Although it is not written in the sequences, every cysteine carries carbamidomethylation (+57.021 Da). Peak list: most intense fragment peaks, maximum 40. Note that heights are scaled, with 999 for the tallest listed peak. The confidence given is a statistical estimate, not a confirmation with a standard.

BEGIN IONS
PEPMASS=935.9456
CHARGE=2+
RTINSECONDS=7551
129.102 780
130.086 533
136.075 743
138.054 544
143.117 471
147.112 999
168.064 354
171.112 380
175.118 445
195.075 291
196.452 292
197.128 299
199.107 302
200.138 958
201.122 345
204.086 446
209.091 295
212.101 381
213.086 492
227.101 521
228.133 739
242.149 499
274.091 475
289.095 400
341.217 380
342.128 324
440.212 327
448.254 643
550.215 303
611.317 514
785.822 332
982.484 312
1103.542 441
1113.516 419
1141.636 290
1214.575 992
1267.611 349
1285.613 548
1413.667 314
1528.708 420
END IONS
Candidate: ETLNQATMELEYGPFK (very strong, 99%)
Chemical formula: C83H127N19O28S
Precursor mass error: -2.8 ppm
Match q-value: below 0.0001
Organism: Sparus aurata
Measured neutral mass: 1869.877 Da
Stretches of unproven order: E1-N4, E9-E11, G13-F15
Fragment ions: 147.11 y1 | 1214.58 y10 | 129.10 y1-H2O | 136.08 Imm-Y | 448.25 y4 | 1285.61 y11 | 130.09 y1-NH3 | 611.32 y5 | 213.09 b2-H2O | 1113.52 y9 | 440.21 b4-H2O | 1413.67 y12 | 982.48 y8

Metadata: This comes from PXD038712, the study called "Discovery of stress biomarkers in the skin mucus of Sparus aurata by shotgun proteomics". The biological material was derived from Sparus aurata. Experimental condition: material: skin mucus; treatment: hypoxia. Proteolysis: trypsin. Instrument of acquisition: Q Exactive.